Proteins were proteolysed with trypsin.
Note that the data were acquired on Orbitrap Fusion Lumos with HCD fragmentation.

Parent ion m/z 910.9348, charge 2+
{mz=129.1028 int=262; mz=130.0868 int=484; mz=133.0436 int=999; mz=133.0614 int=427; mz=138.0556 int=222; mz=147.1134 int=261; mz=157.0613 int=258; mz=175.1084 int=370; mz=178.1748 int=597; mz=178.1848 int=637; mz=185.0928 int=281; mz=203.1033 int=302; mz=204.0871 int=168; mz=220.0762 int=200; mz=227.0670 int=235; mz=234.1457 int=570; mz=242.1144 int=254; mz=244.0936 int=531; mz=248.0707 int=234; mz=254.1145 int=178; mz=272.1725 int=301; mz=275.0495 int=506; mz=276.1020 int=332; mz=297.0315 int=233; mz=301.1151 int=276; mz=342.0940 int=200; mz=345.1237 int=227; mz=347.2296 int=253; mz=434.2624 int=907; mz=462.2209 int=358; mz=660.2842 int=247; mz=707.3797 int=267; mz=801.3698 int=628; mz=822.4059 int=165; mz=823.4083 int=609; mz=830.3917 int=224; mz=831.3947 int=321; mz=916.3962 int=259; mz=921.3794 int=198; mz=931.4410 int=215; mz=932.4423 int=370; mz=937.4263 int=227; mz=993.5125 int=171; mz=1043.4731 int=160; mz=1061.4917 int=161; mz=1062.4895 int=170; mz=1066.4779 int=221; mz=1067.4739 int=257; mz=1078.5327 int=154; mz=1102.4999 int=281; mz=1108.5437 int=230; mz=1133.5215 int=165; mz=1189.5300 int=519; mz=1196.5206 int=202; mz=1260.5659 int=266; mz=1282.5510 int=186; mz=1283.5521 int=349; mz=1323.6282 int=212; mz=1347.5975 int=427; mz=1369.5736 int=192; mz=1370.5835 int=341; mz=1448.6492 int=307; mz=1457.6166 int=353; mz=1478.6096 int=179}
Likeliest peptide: TASLTSASSVDGSRPQPC(cam) (good)
Modified residues: carbamidomethylation on C18; Monoisotopic mass: 1819.8370 Da; Share of listed intensity explained: 21%; Bond coverage: 8 of 17; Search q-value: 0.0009; Source protein: Protein NDRG4 (Ndrg4, Q8BTG7); Taxon: Mus musculus; Peptide ends: one end was not made by the enzyme; Stretches of unproven order: T1-L4, S9-V10, G12-Q16, P17-C18
Identified fragments:
{mz=129.1028 int=262 (?); mz=130.0868 int=484 (?); mz=133.0436 int=999 (imm C(cam)); mz=133.0614 int=427 (?); mz=138.0556 int=222 (?); mz=147.1134 int=261 (?); mz=157.0613 int=258 (?); mz=175.1084 int=370 (?); mz=178.1748 int=597 (?); mz=178.1848 int=637 (?); mz=185.0928 int=281 (?); mz=203.1033 int=302 (?); mz=204.0871 int=168 (?); mz=220.0762 int=200 (?); mz=227.0670 int=235 (?); mz=234.1457 int=570 (?); mz=242.1144 int=254 (b3-H2O); mz=244.0936 int=531 (?); mz=248.0707 int=234 (?); mz=254.1145 int=178 (?); mz=272.1725 int=301 (?); mz=275.0495 int=506 (?); mz=276.1020 int=332 (y2); mz=297.0315 int=233 (?); mz=301.1151 int=276 (?); mz=342.0940 int=200 (?); mz=345.1237 int=227 (?); mz=347.2296 int=253 (?); mz=434.2624 int=907 (?); mz=462.2209 int=358 (?); mz=660.2842 int=247 (?); mz=707.3797 int=267 (?); mz=801.3698 int=628 (y7); mz=822.4059 int=165 (?); mz=823.4083 int=609 (?); mz=830.3917 int=224 (?); mz=831.3947 int=321 (?); mz=916.3962 int=259 (y8); mz=921.3794 int=198 (?); mz=931.4410 int=215 (?); mz=932.4423 int=370 (?); mz=937.4263 int=227 (?); mz=993.5125 int=171 (?); mz=1043.4731 int=160 (?); mz=1061.4917 int=161 (?); mz=1062.4895 int=170 (?); mz=1066.4779 int=221 (?); mz=1067.4739 int=257 (?); mz=1078.5327 int=154 (?); mz=1102.4999 int=281 (y10); mz=1108.5437 int=230 (?); mz=1133.5215 int=165 (?); mz=1189.5300 int=519 (y11); mz=1196.5206 int=202 (?); mz=1260.5659 int=266 (y12); mz=1282.5510 int=186 (?); mz=1283.5521 int=349 (?); mz=1323.6282 int=212 (?); mz=1347.5975 int=427 (y13); mz=1369.5736 int=192 (?); mz=1370.5835 int=341 (?); mz=1448.6492 int=307 (y14); mz=1457.6166 int=353 (?); mz=1478.6096 int=179 (?)}